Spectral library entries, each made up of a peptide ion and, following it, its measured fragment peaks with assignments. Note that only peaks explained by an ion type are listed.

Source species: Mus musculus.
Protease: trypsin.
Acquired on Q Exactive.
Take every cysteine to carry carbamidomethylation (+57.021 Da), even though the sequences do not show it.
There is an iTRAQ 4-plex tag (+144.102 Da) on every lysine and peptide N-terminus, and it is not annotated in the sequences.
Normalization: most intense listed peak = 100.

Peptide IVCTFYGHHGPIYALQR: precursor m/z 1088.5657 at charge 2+
110.071	34	immonium H
145.109	84	cleaved tag
155.081	8	internal GP
167.092	9	internal GH-CO
175.119	49	y1
195.088	17	internal GH
230.198	32	a1
242.150	8	internal LQ
247.130	8	internal HH-CO
258.193	80	b1
268.165	9	internal GPI
275.124	10	internal HH
286.151	14	y2-NH3
303.177	12	y2
329.266	8	a2
332.145	8	internal GHH
357.262	54	b2
374.207	9	internal PIY
405.223	14	internal HGPI
416.261	12	y3
445.245	13	internal PIYA
487.298	18	y4
489.298	19	a3
517.292	37	b3
590.347	9	a4
600.330	52	b4-H2O
618.340	28	b4
650.361	20	y5
737.413	20	a5
747.397	24	b5-H2O
765.409	23	b5
860.498	31	y7
900.489	18	y8-NH3
917.520	100	y8
928.472	14	b6
985.493	18	b7
1037.555	14	y9-NH3
1054.579	73	y9
1191.638	23	y10
1231.626	11	y11-NH3
1248.660	38	y11
1411.722	18	y12
1558.789	9	y13
Confidence: 0.99

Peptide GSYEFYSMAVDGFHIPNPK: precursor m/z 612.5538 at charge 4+
104.053	12	immonium M
110.071	24	immonium H
120.081	44	immonium F
136.076	66	immonium Y
145.108	10	cleaved tag
191.085	8	internal SM-CO
212.103	7	internal PN
219.080	6	internal SM
223.155	10	internal HI-CO
251.150	9	internal HI
285.134	5	internal FH
289.162	8	b2
290.117	6	internal SMA
291.214	31	y1
342.156	13	internal GFH
388.267	100	y2
424.231	11	a3
452.226	19	b3
457.183	17	internal DGFH
502.311	8	y3
553.274	8	a4
581.269	80	b4
584.815	5	y9(2+)
599.364	86	y4
669.869	8	y11(2+)
700.342	15	a5
712.447	16	y5
728.337	62	b5
863.406	5	a6
891.400	11	b6
960.421	23	b7-H2O
978.433	10	b7
Confidence: 0.99

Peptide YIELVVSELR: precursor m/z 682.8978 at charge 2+
102.055	8	immonium E
136.076	96	immonium Y
145.108	75	cleaved tag
158.092	19	y1-NH3
175.119	88	y1
215.139	12	internal IE-CO
217.082	9	internal SE
243.134	19	internal IE
271.176	21	y2-NH3
280.178	26	a1
288.203	80	y2
308.173	78	b1
330.166	7	internal SEL
342.202	10	internal ELV
356.217	13	internal IEL
393.262	9	a2
421.258	21	b2
487.250	10	y4-NH3
504.277	27	y4
522.304	13	a3
550.300	79	b3
603.347	35	y5
663.385	57	b4
702.414	60	y6
762.452	24	b5
815.499	69	y7
926.536	13	y8-H2O
944.542	91	y8
1057.625	100	y9
Confidence: 0.99

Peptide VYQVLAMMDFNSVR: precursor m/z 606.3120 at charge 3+
104.053	20	immonium M
120.081	28	immonium F
136.076	7	immonium Y
145.108	11	cleaved tag
158.092	5	y1-NH3
175.119	30	y1
244.177	10	b1
247.075	5	internal MD
274.187	5	y2
361.218	7	y3
407.241	12	b2
458.236	6	y4-NH3
475.262	13	y4
507.304	13	a3
535.300	99	b3
622.330	51	y5
634.368	100	b4
737.358	55	y6
747.453	34	b5
818.490	27	b6
868.398	49	y7
999.439	25	y8
1070.476	30	y9
Confidence: 0.99